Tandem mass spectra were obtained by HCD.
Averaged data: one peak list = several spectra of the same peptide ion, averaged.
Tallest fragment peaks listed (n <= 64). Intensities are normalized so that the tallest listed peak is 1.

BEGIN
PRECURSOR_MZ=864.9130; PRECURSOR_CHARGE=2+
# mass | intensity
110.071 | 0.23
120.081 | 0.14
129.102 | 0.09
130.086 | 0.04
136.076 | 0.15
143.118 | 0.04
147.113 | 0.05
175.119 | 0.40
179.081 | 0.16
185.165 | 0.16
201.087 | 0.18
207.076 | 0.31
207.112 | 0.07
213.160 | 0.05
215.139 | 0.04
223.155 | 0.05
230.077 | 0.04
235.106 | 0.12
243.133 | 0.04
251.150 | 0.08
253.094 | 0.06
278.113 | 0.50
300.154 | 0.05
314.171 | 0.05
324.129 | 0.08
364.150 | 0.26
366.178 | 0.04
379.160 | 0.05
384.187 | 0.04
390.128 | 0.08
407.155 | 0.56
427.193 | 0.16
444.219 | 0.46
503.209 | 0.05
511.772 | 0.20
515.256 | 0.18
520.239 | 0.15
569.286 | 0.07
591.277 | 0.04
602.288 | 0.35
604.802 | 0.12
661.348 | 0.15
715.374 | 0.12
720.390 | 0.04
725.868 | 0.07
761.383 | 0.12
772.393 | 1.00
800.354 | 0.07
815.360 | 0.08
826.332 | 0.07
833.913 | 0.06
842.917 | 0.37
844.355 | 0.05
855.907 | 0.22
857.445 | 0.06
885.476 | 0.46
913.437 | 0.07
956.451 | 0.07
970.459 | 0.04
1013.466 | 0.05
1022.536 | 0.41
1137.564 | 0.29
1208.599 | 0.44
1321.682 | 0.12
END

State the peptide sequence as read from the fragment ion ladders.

A neutral mass of 1727.811 Da follows from the precursor at m/z 864.9130 with charge 2+.

Take water plus a proton (19.018) as the start and read the y series from the C-terminus:
y1 175.119: +156.101 = R
y(n) 444.219: +269.100 = an open gap
y(n) 515.256: +71.037 = A
y(n) 602.288: +87.032 = S
y(n) 715.374: +113.086 = L/I
y(n) 772.393: +57.019 = G
y(n) 885.476: +113.083 = L/I
y(n) 1022.536: +137.060 = H
y(n) 1137.564: +115.028 = D
y(n) 1208.599: +71.035 = A
y(n) 1321.682: +113.083 = L/I
From the last y ion to the intact peptide (MH+): 407.14 = an open gap

Result: [407.14 Da]LADHLGLSA[269.100 Da]R, incomplete where a mass is shown. L stands for leucine or isoleucine, which have the same mass.

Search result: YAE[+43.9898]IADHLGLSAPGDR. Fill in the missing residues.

YAE[+43.9898] accounts for the 407.14 gap (calc. 407.133).
PGD accounts for the 269.100 gap (calc. 269.101).
Calculated mass 1727.811 Da; observed 1727.811 Da.

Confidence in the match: almost certain, 99%
Assignments: 110.071: imm H, 136.076: imm Y, 175.119: y1, 207.112: a2, 223.155: internal HL-28, 235.106: b2, 251.150: internal HL, 253.094: internal DH, 300.154: internal IAD, 324.129: internal ADH, 366.178: internal DHL, 390.128: b3-18, 427.193: y4-17, 444.219: y4, 503.209: b4-18, 511.772: y10^2+, 515.256: y5, 569.286: y11^2+, 602.288: y6, 604.802: y12^2+, 661.348: y13^2+, 715.374: y7, 772.393: y8, 826.332: b7-18, 855.907: p-18^2+, 885.476: y9, 1022.536: y10, 1137.564: y11, 1208.599: y12, 1321.682: y13